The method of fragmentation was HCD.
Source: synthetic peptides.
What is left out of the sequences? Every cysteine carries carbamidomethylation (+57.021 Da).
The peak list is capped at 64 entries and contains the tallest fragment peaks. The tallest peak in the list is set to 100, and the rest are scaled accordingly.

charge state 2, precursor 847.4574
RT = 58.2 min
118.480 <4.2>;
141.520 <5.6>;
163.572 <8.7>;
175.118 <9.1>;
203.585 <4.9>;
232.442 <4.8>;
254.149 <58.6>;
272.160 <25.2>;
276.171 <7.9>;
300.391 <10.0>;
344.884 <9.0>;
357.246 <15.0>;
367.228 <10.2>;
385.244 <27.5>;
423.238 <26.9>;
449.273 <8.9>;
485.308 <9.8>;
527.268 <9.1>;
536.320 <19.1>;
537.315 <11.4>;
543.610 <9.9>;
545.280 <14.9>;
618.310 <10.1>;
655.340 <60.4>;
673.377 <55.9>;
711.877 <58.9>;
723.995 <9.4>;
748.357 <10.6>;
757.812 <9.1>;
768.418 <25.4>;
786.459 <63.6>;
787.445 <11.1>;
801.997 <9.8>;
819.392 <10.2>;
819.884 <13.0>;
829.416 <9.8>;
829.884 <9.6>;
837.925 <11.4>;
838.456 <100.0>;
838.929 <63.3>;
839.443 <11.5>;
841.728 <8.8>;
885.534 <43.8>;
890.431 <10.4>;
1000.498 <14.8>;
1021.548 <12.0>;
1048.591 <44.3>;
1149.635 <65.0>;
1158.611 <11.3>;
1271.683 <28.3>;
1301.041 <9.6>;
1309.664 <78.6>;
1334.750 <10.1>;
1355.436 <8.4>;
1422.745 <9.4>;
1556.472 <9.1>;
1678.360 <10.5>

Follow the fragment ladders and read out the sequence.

Precursor m/z 847.4574 at 2+ works out to 1692.900 Da neutral mass.

From the C-terminus, the y series, with water plus one proton (19.018) as its origin:
y1 175.118: +156.100 = R
y2 276.171: +101.053 = T
y3 423.238: +147.067 = F
y4 536.320: +113.082 = L/I
y5 673.377: +137.057 = H
y6 786.459: +113.082 = L/I
y7 885.534: +99.075 = V
y8 1048.591: +163.057 = Y
y9 1149.635: +101.044 = T
y10 1309.664: +160.029 = C(+57.02)
y11 1422.745: +113.081 = L/I
Remainder from the last y ion to MH+: 271.16 = an unresolved gap

Stepping through the b ions from the N-terminus, beginning from a proton (1.007):
b? 272.160: +271.153 = an unresolved gap
b? 385.244: +113.084 = L/I
b? 545.280: +160.036 = C(+57.02)
b? 1021.548: +476.268 = an unresolved gap
b? 1158.611: +137.063 = H
b? 1271.683: +113.072 = L/I
From the last b ion to the whole peptide (MH+, less water): 404.21 = an unresolved gap

These singly charged ions give only part of the sequence: <gap 271.153>LCTYVLHLFTR. Mass does not tell L from I, so L stands for either.

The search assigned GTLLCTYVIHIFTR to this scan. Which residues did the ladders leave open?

- GTL: calculated 271.153, observed 271.153
Peptide mass: 1692.902 Da (calculated).

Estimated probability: 0.99
Interpreted peaks: y1 = 175.118; b3-18 = 254.149; b3 = 272.160; y2 = 276.171; a4 = 357.246; b4-18 = 367.228; b4 = 385.244; y3 = 423.238; b5-18 = 527.268; y4 = 536.320; b5 = 545.280; y10^2 = 655.340; y5 = 673.377; y11^2 = 711.877; y12^2 = 768.418; y6 = 786.459; parent-18^2 = 838.456; parent-17^2 = 838.929; y7 = 885.534; b8-18 = 890.431; b9 = 1021.548; y8 = 1048.591; y9 = 1149.635; b10 = 1158.611; b11 = 1271.683; y10 = 1309.664; y11 = 1422.745